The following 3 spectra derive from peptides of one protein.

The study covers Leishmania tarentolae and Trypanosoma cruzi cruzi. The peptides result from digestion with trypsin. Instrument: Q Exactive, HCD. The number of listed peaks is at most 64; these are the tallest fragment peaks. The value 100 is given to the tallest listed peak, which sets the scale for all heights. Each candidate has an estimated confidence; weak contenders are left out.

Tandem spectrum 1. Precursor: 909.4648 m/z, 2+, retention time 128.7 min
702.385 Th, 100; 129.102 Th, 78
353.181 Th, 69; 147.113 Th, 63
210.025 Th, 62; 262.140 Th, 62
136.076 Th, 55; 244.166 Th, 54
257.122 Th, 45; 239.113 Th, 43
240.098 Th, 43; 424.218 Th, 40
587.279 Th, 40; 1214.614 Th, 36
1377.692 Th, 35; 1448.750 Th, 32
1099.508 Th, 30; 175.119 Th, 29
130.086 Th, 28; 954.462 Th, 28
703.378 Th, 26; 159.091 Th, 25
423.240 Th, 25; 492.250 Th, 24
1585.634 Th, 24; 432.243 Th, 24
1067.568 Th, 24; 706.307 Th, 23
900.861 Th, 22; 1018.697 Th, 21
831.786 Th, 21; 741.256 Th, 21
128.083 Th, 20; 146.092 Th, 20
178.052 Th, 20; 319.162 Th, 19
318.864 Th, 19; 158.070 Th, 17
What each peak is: 147.113 y1 | 262.140 y2 | 492.250 y4 | 702.385 y6 | 954.462 y8 | 1067.568 y9 | 1214.614 y10 | 1377.692 y11 | 1448.750 y12 | 257.122 b2 | 129.102 y1-H2O | 130.086 y1-NH3 | 239.113 b2-H2O | 240.098 b2-NH3 | 353.181 b3-NH3 | 423.240 b4-H2O | 424.218 b4-NH3 | 587.279 b5-NH3 | 1099.508 b9-NH3 | 136.076 Imm-Y
Top candidate: QQLAYFLHDPLMVDK
How sure: 0.99

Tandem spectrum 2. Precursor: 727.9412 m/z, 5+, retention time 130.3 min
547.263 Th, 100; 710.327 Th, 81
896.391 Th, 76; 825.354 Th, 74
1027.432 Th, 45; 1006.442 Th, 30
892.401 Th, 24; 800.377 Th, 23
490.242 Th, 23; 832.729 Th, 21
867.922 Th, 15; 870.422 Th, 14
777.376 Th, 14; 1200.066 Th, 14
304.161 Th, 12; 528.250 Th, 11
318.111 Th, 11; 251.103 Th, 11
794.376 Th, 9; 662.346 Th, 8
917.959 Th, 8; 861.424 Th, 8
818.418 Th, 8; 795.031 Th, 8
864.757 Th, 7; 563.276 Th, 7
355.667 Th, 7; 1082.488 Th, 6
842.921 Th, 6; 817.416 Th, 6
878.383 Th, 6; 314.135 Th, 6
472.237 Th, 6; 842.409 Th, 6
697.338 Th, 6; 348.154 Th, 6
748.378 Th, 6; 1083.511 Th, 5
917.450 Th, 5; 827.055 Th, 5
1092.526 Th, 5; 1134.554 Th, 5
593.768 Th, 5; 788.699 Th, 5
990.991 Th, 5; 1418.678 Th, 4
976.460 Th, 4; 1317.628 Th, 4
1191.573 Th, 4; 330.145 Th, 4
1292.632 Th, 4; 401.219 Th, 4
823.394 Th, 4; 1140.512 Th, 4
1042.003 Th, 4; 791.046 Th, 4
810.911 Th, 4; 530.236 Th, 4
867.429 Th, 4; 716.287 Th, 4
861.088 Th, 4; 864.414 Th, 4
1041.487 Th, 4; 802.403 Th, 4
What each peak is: 304.161 y2 | 490.242 y3 | 547.263 y4 | 710.327 y5 | 355.667 y5++ | 825.354 y6 | 896.391 y7 | 1027.432 y8 | 1140.512 y9 | 563.276 b5 | 662.346 b6 | 777.376 b7 | 892.401 b8 | 1006.442 b9 | 1317.628 b12 | 1418.678 b13 | 1200.066 b21++ | 800.377 b21+++ | 832.729 b22+++ | 870.422 b23+++ | 530.236 y4-NH3 | 878.383 y7-H2O | 593.768 b11-H2O++ | 1083.511 b19-NH3++ | 314.135 internal-SEP | 318.111 internal-MAD | 528.250 internal-PLMAD | 716.287 internal-PWDTSE
Top candidate: MRFAGVDDNPTITHKPWDTSEPLMADYGWER
How sure: 0.99

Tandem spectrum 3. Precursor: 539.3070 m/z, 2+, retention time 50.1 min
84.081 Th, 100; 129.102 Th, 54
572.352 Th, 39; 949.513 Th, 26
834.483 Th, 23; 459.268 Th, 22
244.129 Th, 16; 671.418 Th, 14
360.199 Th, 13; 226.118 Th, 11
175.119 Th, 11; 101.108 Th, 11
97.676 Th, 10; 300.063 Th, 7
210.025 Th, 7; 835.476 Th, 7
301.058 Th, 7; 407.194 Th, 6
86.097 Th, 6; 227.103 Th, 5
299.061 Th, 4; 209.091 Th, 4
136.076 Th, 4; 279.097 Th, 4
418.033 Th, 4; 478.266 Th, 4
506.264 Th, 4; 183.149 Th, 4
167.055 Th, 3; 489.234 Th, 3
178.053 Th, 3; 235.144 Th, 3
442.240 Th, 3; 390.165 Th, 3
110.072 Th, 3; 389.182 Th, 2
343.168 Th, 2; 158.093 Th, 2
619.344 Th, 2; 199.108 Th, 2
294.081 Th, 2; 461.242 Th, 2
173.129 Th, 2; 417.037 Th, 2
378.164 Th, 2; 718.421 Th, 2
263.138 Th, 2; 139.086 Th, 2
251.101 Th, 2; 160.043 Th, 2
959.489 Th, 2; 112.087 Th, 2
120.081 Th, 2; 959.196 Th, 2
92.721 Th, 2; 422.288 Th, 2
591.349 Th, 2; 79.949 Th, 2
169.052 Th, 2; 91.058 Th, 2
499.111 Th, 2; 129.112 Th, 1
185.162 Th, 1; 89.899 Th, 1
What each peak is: 175.119 y1 | 360.199 y4 | 459.268 y5 | 572.352 y6 | 671.418 y7 | 834.483 y8 | 949.513 y9 | 244.129 b2 | 407.194 b3 | 506.264 b4 | 619.344 b5 | 718.421 b6 | 158.093 y1-NH3 | 442.240 y5-NH3 | 226.118 b2-H2O | 227.103 b2-NH3 | 389.182 b3-H2O | 390.165 b3-NH3 | 489.234 b4-NH3 | 101.108 a1 | 478.266 a4 | 591.349 a5 | 235.144 internal-YV-CO | 251.101 internal-DY-CO | 263.138 internal-YV | 279.097 internal-DY | 378.164 internal-DYV | 84.081 Imm-K-NH3 | 86.097 Imm-L/I | 112.087 Imm-R-NH3 | 129.112 Imm-R | 136.076 Imm-Y
Top candidate: KDYVIVGGAR
How sure: 0.99

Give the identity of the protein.
50s ribosomal protein L17, putative (LtaPh_1601600, A0A640KIQ7, Leishmania tarentolae).

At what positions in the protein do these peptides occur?
MRFAGVDDNPTITHKPWDTSEPLMADYGWER (103-133), KDYVIVGGAR (161-170), QQLAYFLHDPLMVDK (194-208).

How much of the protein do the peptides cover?
They cover 56 of 386 residues (15%).